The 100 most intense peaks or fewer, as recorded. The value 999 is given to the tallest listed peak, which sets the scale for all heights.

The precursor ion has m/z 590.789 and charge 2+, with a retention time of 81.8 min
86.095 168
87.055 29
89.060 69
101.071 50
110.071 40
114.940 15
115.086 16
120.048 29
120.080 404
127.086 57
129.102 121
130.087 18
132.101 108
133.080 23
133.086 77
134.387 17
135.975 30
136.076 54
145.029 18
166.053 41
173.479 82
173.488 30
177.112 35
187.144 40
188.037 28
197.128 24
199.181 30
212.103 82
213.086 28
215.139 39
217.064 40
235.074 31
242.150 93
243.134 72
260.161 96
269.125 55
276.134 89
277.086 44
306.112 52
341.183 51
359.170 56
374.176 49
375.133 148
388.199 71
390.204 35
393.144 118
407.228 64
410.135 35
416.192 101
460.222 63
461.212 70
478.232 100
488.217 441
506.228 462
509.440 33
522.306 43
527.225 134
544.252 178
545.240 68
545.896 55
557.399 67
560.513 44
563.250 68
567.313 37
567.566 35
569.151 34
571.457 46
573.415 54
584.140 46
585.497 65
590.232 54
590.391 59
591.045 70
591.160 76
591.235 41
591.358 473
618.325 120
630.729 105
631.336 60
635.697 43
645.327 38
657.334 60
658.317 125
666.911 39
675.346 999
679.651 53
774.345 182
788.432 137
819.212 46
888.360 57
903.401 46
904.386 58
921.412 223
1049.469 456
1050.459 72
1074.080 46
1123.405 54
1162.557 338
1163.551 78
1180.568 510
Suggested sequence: TGM[Oxidation]SIGPNFQL
Posterior probability: 99%
Could also be: none in contention
PTMs: oxidation on M3 | Molecular formula: C51H81N13O17S | Calculated mass: 1179.5594 Da | Intensity explained: 59% | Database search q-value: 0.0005 | Protein match: Calponin-3 (CNN3, Q15417) | Observed mass: 1179.563 Da | Order not fixed by the main ion series: T1-M3, P7-N8
Matched peaks: 132.101 y1, 260.161 y2, 407.228 y3, 618.325 y5, 675.346 y6, 788.432 y7, 306.112 b3, 393.144 b4, 506.228 b5, 563.250 b6, 774.345 b8, 921.412 b9, 1049.469 b10, 242.150 y2-H2O, 243.134 y2-NH3, 390.204 y3-NH3, 658.317 y6-NH3, 375.133 b4-H2O, 488.217 b5-H2O, 545.240 b6-H2O, 903.401 b9-H2O, 904.386 b9-NH3, 478.232 a5, 1180.568 precursor, 212.103 internal PN, 217.064 internal M[Oxidation]S-H2O, 235.074 internal M[Oxidation]S, 269.125 internal GPN, 276.134 internal FQ, 359.170 internal PNF, 416.192 internal GPNF, 86.095 immonium L/I, 87.055 immonium N, 101.071 immonium Q, 120.080 immonium F

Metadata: Organism(s): Homo sapiens. Conditions of this sample: run type: fraction series; strain: SK-N-MC expressing HLA-A*02:01; material: cells; health: Ewing sarcoma; treatment: untreated; extract: HLA class I peptides (bb7.2 immunoprecipitation); fraction: 9. Protease treatment was omitted before the peptides were measured. The instrument in this experiment was Orbitrap Fusion.